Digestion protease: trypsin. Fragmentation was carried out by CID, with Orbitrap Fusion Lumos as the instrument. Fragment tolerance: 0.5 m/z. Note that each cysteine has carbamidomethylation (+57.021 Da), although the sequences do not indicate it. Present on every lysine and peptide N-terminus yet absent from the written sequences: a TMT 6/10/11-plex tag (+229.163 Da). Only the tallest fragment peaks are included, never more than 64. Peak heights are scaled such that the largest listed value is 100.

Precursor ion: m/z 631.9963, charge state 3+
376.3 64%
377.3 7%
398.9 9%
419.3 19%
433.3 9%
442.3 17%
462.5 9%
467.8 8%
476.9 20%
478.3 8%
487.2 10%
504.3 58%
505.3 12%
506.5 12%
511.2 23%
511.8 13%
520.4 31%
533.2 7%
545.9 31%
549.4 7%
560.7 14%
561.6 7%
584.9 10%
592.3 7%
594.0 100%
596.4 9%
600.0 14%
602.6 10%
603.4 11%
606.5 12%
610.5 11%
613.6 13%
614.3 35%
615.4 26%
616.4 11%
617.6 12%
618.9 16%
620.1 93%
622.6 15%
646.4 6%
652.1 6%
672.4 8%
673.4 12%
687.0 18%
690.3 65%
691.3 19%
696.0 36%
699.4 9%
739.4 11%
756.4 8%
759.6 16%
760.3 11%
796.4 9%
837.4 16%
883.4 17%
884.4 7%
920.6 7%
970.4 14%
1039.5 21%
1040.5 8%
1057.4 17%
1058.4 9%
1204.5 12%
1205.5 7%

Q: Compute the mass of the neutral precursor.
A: Neutral mass = 3 × (m/z − 1.00728) = 1892.967 Da.

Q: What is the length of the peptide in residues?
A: Peptide length = 14 residues.

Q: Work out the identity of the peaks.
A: {"376.3": "y1", "377.3": "y1 13C", "419.3": "y5^2", "433.3": "b7-H2O^2", "442.3": "b7^2", "476.9": "b8-H2O^2", "478.3": "b2", "504.3": "y2", "505.3": "y2 13C", "506.5": "y7^2", "520.4": "b9-H2O^2", "592.3": "b4", "594.0": "b10-H2O^2", "672.4": "y4-H2O", "687.0": "b12-H2O^2", "690.3": "y4", "691.3": "y4 13C", "696.0": "b12^2", "739.4": "b5", "760.3": "b13^2", "796.4": "b6", "837.4": "y5", "883.4": "b7", "884.4": "b7 13C", "970.4": "b8", "1039.5": "b9-H2O", "1040.5": "b9-H2O 13C", "1057.4": "b9", "1058.4": "b9 13C", "1204.5": "b10", "1205.5": "b10 13C"}

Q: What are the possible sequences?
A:
#1 TFGGFGSSSFGEQK - 0.99

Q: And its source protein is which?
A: Nuclear pore complex protein Nup214 (Nup214, Q80U93), residues 1924 to 1937.